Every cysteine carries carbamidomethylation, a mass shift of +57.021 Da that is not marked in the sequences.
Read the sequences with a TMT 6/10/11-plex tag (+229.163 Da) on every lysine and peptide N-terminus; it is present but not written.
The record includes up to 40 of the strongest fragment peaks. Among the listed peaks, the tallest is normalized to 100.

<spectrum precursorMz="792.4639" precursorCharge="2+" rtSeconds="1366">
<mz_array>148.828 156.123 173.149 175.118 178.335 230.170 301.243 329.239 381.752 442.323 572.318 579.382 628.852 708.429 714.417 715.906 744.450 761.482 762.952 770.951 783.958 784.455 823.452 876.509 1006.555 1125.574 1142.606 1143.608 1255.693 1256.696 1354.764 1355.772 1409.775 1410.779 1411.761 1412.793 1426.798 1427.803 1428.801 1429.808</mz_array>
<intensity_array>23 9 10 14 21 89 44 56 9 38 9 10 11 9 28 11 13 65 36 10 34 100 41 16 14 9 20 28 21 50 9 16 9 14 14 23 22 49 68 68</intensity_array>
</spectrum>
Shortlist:
1. VLHEDKQTR | 99%
Elemental formula: C63[13C]8H120N18[15N]2O20 | Mass error: -4.1 ppm | Share of listed intensity explained: 44% | Bonds covered: 6 of 8 | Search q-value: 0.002 | Taxon: Homo sapiens | Measured neutral mass: 1582.913 Da | Order not shown by the fragments: K6-T8
Peak labels: 230.170 tag ion, 761.482 y4, 329.239 b1, 301.243 a1, 823.452 b5, 442.323 b2, 783.958 prec-NH3^2, 1143.608 y7 M+1, 1255.693 y8, 1142.606 y7, 876.509 y5, 175.118 y1, 744.450 y4-NH3, 579.382 b3, 708.429 b4, 1125.574 y7-NH3

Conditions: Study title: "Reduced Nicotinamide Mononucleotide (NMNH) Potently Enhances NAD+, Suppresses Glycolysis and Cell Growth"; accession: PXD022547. Source species: Homo sapiens. The sample: material: cultured cells. The proteins were cleaved with trypsin. The measurements used Orbitrap Fusion Lumos as the mass spectrometer and HCD for fragmentation.